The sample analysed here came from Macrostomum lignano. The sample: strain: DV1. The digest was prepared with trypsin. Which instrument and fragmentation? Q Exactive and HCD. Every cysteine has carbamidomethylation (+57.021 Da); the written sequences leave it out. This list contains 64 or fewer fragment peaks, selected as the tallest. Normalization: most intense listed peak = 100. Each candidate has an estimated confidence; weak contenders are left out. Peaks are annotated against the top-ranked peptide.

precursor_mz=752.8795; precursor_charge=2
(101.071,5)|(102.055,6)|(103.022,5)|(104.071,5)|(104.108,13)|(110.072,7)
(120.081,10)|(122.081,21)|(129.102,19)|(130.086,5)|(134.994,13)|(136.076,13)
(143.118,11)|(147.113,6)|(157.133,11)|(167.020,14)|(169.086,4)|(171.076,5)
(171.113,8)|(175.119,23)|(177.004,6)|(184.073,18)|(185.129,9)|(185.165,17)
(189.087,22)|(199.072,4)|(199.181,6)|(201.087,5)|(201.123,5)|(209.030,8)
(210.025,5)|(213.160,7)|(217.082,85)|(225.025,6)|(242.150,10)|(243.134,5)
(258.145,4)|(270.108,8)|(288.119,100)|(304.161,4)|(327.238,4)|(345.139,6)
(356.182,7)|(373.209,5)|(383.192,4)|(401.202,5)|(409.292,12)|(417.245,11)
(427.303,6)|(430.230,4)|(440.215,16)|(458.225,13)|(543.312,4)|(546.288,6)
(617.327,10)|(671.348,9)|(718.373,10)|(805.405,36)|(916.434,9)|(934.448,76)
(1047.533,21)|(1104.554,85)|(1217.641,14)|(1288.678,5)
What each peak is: 175.119 y1, 304.161 y2, 417.245 y3, 546.288 y4, 617.327 y5, 718.373 y6, 805.405 y7, 934.448 y8, 1047.533 y9, 1104.554 y10, 1217.641 y11, 1288.678 y12, 217.082 b2, 288.119 b3, 401.202 b4, 458.225 b5, 916.434 y8-H2O, 199.072 b2-H2O, 270.108 b3-H2O, 383.192 b4-H2O, 440.215 b5-H2O, 189.087 a2, 373.209 a4, 430.230 a5, 143.118 int(LG-CO), 157.133 int(AL-CO), 171.113 int(LG), 185.129 int(AL), 201.087 int(EA), 242.150 int(ALG), 243.134 int(IE), 102.055 imm. E
Shortlist:
1) SEALGIESTAELER (99%)
Modified residues: none
Precursor error: +1.8 ppm
Matched intensity: 70%
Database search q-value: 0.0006
Protein: Major vault protein (A0A1I8JD39)
Location: 741-754
Organism: Macrostomum lignano
Measured neutral mass: 1503.744 Da